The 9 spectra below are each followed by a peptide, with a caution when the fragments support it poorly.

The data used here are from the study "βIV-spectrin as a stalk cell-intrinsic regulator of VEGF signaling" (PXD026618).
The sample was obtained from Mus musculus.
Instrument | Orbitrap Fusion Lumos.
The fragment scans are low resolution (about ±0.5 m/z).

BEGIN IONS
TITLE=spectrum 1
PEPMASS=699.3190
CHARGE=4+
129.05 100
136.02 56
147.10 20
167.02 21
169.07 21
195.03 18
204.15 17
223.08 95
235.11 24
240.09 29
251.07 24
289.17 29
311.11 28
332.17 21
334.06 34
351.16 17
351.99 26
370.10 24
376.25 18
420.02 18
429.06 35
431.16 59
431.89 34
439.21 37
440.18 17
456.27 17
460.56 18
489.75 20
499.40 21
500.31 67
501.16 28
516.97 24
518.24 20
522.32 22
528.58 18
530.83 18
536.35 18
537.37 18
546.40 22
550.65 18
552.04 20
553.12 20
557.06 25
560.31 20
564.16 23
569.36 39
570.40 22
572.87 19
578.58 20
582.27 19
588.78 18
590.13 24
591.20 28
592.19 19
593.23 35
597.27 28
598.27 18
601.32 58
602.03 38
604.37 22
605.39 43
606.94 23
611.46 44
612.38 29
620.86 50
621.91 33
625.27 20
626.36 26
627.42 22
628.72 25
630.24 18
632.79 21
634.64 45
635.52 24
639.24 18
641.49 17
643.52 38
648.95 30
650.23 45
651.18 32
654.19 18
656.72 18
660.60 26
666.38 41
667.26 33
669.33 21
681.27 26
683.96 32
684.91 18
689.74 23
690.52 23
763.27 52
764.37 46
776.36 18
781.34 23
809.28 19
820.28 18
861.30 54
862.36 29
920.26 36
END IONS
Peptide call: none found
Precursor neutral mass: 2793.247 Da

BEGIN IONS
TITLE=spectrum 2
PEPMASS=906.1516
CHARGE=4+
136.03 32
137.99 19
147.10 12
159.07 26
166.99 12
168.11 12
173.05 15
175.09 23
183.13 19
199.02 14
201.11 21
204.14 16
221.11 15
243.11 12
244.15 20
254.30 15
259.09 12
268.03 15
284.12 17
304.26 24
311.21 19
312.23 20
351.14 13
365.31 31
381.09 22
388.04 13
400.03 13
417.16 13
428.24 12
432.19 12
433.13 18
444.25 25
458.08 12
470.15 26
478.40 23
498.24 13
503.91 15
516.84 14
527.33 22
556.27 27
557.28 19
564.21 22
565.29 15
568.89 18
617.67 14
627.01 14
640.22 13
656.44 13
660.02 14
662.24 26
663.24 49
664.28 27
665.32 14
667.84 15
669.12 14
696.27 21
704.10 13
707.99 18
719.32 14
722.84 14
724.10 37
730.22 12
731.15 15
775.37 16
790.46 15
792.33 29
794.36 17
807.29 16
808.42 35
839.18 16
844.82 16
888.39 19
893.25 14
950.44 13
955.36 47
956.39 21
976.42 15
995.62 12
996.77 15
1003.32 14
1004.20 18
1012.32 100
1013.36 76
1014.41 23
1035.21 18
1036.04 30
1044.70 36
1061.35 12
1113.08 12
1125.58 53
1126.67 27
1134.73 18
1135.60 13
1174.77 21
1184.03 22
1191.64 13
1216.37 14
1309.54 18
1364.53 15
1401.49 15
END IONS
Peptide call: EAEEQHPEAVNWEDRPS(+79.97)TPTILGYEVMEER [uncertain, 60%]; else EAEEQHPEAVNWEDRPST(+79.97)PTILGYEVMEER [outside chance, 35%]
Same sequence; the site is what is uncertain.
Precursor neutral mass: 3620.577 Da
Peak annotations for the first candidate: 136.03 is immonium Y | 159.07 is immonium W | 173.05 is a(2) | 175.09 is y(1) | 201.11 is b(2) | 304.26 is y(2) | 433.13 is y(3) | 564.21 is y(4) | 663.24 is y(5) | 664.28 is y(5) iso1 | 775.37 is b(13)++ or y(6)-NH3 | 792.33 is y(6) | 950.44 is b(8) or b(16)-H2O++ | 955.36 is y(7) | 956.39 is y(7) iso1 | 1012.32 is y(8) | 1013.36 is y(8) iso1 | 1044.70 is b(18)-H3PO4++ | 1125.58 is y(9) | 1126.67 is y(9) iso1

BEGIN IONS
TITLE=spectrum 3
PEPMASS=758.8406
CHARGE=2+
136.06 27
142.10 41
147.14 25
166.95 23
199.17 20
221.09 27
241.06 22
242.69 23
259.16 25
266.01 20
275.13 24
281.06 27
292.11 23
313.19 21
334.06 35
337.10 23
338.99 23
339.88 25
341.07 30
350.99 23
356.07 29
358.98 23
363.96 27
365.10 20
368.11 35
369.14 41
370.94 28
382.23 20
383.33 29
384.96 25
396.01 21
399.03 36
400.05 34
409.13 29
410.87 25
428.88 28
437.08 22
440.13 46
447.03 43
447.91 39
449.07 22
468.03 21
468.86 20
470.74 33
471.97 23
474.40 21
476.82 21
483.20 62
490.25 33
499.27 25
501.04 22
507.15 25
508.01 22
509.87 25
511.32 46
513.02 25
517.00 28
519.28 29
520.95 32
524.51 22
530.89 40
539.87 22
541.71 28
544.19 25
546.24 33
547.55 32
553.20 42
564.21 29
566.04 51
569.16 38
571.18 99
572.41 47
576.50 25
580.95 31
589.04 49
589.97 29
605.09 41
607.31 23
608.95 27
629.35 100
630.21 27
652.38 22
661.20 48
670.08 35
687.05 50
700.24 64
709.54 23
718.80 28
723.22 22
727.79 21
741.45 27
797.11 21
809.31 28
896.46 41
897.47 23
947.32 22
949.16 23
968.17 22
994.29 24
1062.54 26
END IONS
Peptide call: EEPPS(+79.97)PVETTPPR selected as M+1 [secure, 99%]
Molecular formula: C62H99N16O26P | Share of listed intensity explained: 19% | Precursor neutral mass: 1515.667 Da (M+1 peak) | Stretches of unproven order: P4-S5, P6-V7, P11-R13
Peak annotations: 241.06 is b(2)-H2O | 259.16 is b(2) | 356.07 is b(3) | 369.14 is y(3) | 483.20 is y(9)-H3PO4++ | 571.18 is y(5) | 580.95 is y(10)++ | 629.35 is y(11)++ | 700.24 is y(6) | 709.54 is parent-H3PO4++ | 896.46 is y(8) | 897.47 is y(8) iso1 | 1062.54 is y(10)-H3PO4

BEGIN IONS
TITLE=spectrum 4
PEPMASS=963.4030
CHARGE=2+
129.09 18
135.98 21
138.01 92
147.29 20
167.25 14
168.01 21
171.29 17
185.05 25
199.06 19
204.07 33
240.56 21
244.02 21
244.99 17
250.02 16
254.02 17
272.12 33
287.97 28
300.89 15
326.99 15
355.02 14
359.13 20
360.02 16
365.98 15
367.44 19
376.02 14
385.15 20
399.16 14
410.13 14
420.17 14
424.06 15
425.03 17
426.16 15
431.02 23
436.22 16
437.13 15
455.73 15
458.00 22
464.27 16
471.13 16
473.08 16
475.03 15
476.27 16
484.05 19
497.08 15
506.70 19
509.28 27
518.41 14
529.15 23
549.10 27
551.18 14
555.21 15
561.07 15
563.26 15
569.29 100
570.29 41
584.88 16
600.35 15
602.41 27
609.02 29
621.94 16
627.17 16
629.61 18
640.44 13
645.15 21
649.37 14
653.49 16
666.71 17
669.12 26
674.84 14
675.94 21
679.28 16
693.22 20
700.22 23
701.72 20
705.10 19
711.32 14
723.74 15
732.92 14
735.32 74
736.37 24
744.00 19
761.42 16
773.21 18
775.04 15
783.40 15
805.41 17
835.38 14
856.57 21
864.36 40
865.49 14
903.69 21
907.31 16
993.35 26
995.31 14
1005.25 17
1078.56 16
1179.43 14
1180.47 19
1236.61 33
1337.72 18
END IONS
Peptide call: unassigned
Precursor neutral mass: 1924.791 Da

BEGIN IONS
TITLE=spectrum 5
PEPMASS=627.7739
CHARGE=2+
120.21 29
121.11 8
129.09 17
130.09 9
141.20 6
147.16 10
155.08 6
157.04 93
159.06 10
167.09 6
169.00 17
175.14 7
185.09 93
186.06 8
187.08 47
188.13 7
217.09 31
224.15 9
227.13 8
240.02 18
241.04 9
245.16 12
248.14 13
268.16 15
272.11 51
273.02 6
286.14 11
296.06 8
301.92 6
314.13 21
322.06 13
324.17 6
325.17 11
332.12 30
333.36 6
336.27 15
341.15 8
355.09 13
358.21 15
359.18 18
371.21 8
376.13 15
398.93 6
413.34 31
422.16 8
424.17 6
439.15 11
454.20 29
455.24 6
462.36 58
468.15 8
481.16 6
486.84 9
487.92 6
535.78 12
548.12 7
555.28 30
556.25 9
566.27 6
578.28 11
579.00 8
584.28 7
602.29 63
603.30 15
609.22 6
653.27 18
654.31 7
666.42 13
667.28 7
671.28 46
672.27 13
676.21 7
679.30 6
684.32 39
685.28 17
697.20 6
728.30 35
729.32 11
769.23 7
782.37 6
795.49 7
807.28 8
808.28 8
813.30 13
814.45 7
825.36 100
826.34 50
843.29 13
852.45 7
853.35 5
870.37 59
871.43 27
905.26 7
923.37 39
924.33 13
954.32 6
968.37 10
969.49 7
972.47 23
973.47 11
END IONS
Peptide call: SPFPGS(+79.97)PEQTK [secure, 99%]
Molecular formula: C52H80N13O21P | Share of listed intensity explained: 56% | Precursor neutral mass: 1253.533 Da | Stretches of unproven order: S1-P2, P7-E8
Peak annotations: 120.21 is immonium F | 129.09 is y(1)-H2O | 147.16 is y(1) | 157.04 is a(2) | 167.09 is b(2)-H2O | 185.09 is b(2) | 248.14 is y(2) | 314.13 is b(3)-H2O | 332.12 is b(3) | 336.27 is y(6)-H3PO4++ | 358.21 is y(3)-H2O | 359.18 is y(3)-NH3 | 376.13 is y(3) | 413.34 is y(8)-H3PO4++ | 462.36 is y(8)++ | 468.15 is b(5)-H2O | 486.84 is y(9)-H3PO4++ | 555.28 is b(6)-H3PO4 | 556.25 is b(6)-H3PO4 iso1 | 579.00 is parent-H3PO4++ | 602.29 is y(5) | 603.30 is y(5) iso1 | 653.27 is b(6) | 654.31 is b(6) iso1 | 671.28 is y(6)-H3PO4 | 672.27 is y(6)-H3PO4 iso1 | 728.30 is y(7)-H3PO4 | 729.32 is y(7)-H3PO4 iso1 | 769.23 is y(6) | 808.28 is y(7)-H2O | 825.36 is y(8)-H3PO4 | 826.34 is y(7) | 923.37 is y(8) | 924.33 is y(8) iso1 | 972.47 is y(9)-H3PO4 | 973.47 is y(9)-H3PO4 iso1

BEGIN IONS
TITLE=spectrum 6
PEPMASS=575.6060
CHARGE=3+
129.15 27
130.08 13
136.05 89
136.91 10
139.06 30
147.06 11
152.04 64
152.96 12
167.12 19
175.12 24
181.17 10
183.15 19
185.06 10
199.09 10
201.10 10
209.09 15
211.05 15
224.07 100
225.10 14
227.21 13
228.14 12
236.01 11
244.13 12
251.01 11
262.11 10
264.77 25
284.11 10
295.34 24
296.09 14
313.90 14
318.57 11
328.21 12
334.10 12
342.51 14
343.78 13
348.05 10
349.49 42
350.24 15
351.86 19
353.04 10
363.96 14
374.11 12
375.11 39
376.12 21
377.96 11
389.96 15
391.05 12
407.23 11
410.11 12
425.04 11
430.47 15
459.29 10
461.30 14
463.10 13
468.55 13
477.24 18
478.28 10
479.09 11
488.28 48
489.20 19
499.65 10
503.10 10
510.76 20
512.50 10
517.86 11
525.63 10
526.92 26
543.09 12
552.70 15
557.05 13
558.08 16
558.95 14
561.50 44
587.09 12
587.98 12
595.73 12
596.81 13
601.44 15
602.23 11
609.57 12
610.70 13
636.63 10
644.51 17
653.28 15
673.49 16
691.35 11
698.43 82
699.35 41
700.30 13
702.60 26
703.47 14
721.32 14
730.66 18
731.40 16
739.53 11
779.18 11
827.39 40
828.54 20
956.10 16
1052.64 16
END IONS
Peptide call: S(+79.97)PGPSS(+79.97)PKEPLLLSR [probable, 90%]
Molecular formula: C69H119N19O28P2 | Share of listed intensity explained: 30% | Precursor neutral mass: 1723.796 Da | Stretches of unproven order: S1-G3, P4-S6, P7-K8, P10-L11
Peak annotations: 175.12 is y(1) | 224.07 is b(3)-H3PO4 | 262.11 is y(2) | 375.11 is y(3) | 488.28 is y(4) | 489.20 is y(4) iso1 | 526.92 is y(9)++ | 543.09 is parent-H3PO4+++ | 561.50 is y(10)-H3PO4++ | 601.44 is y(5) or y(10)-H2O++ | 698.43 is y(6) | 699.35 is y(6) iso1 | 702.60 is y(12)++ | 827.39 is y(7) | 828.54 is y(7) iso1 | 1052.64 is y(9)

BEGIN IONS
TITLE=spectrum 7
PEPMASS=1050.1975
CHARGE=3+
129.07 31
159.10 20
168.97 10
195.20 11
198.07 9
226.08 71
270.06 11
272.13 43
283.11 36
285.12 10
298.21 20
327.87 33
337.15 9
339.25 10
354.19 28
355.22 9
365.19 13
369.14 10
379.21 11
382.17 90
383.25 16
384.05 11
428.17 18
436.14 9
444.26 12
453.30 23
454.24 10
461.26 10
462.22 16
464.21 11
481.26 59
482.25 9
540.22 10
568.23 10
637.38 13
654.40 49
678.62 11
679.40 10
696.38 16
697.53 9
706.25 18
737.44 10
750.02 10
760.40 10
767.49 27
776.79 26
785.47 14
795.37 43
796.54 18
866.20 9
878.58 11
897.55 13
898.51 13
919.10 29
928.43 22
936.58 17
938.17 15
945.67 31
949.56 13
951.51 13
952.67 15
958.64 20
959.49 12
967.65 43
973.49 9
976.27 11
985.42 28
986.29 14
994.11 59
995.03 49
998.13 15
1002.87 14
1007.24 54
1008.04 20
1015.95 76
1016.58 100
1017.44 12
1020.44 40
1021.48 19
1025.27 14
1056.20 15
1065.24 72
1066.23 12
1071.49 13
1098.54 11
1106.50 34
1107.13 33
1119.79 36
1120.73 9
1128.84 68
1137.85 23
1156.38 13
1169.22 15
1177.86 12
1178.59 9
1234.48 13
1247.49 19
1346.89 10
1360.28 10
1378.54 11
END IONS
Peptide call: KWPQGVVPQPPPSTPATTEITTT(+79.97)PERPR [uncertain, 60%]; else KWPQGVVPQPPPST(+79.97)PATTEITTTPERPR [outside chance, 20%]; else KWPQGVVPQPPPS(+79.97)TPATTEITTTPERPR [outside chance, 5%]
Same sequence; the site is what is uncertain.
Precursor neutral mass: 3147.571 Da
Peak annotations for the first candidate: 159.10 is immonium W | 272.13 is y(2) | 327.87 is y(5)++ | 428.17 is y(3) | 540.22 is b(4) | 654.40 is y(5) | 696.38 is b(6) | 697.53 is b(6) iso1 | 737.44 is y(6)-H3PO4 | 795.37 is b(7) | 796.54 is b(7) iso1 | 945.67 is y(26)+++ | 967.65 is y(18)-H3PO4++ or y(17)++ | 1016.58 is y(18)++ | 1020.44 is b(9) | 1021.48 is b(9) iso1 | 1065.24 is y(19)++ | 1107.13 is b(21)++ | 1128.84 is y(20)++ or y(21)-H3PO4++ | 1177.86 is y(21)++

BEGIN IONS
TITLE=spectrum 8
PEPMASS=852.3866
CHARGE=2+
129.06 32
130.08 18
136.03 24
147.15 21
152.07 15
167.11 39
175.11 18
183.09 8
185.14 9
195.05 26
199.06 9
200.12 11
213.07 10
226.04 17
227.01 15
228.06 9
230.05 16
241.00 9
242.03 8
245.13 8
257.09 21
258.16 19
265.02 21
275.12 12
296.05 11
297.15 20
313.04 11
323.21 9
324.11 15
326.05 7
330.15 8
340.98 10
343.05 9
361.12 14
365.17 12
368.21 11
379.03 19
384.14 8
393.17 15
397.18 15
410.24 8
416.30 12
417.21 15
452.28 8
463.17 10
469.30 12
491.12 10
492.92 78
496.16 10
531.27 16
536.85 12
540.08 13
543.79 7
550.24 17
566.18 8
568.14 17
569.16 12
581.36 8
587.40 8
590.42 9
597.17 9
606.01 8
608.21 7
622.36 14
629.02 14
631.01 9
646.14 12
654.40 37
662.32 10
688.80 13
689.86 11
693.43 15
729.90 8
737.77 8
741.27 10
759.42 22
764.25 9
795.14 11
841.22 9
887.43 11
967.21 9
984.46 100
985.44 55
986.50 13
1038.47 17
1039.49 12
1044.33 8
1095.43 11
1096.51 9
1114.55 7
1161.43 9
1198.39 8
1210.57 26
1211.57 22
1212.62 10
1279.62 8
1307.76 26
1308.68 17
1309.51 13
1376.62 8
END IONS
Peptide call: DNPS(+79.97)PEPQLDDIKR [favoured, 80%]; else DNS(+79.97)PPEPQLDDIKR [outside chance, 15%]
The peaks leave doubt about the order of one residue pair.
Precursor neutral mass: 1702.759 Da
Peak annotations for the first candidate: 175.11 is y(1) | 213.07 is b(2)-NH3 | 230.05 is b(2) | 416.30 is y(3) | 492.92 is y(8)++ | 531.27 is y(4) | 606.01 is y(10)++ | 622.36 is b(6)-H3PO4 | 646.14 is y(5) | 737.77 is y(12)++ | 759.42 is y(6) | 887.43 is y(7) | 984.46 is y(8) | 985.44 is y(8) iso1 | 1210.57 is y(10) | 1211.57 is y(10) iso1 | 1279.62 is y(11)-H3PO4 | 1376.62 is y(12)-H3PO4

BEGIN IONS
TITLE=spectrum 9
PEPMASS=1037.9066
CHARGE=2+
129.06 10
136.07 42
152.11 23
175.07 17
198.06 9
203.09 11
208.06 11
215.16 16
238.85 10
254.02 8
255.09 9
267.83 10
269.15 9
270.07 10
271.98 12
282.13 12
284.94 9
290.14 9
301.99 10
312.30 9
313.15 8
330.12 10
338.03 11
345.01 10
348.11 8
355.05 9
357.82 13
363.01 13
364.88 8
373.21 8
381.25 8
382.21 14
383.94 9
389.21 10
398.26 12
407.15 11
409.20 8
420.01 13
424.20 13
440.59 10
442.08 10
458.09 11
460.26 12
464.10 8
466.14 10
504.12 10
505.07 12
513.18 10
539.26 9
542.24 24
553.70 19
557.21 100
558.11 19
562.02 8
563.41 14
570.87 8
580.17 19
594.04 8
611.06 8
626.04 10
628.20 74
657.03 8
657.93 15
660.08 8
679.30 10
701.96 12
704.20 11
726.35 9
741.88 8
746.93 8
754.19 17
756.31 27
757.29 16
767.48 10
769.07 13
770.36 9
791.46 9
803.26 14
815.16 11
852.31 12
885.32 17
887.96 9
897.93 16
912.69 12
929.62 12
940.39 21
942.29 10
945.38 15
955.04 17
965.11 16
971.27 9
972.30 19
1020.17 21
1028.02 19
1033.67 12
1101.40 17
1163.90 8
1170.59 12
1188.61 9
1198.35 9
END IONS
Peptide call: SDVDSSS(+79.97)ESESEGAAPSTPR [outside chance, 35%]; else SDVDSS(+79.97)SESESEGAAPSTPR [outside chance, 30%]; else SDVDSSSES(+79.97)ESEGAAPSTPR [outside chance, 25%]; else SDVDS(+79.97)SSESESEGAAPSTPR [outside chance, 5%]
Same sequence; the site is what is uncertain.
Precursor neutral mass: 2073.799 Da
Peak annotations for the first candidate: 175.07 is y(1) | 203.09 is b(2) | 254.02 is y(2)-H2O | 255.09 is y(2)-NH3 | 271.98 is y(2) | 301.99 is b(3) | 373.21 is y(3) | 460.26 is y(4) | 504.12 is b(5) | 557.21 is y(5) | 558.11 is y(5) iso1 | 628.20 is y(6) | 660.08 is b(7)-H3PO4 | 756.31 is y(8) | 757.29 is y(8) iso1 | 885.32 is y(9) | 972.30 is y(10) | 1101.40 is y(11)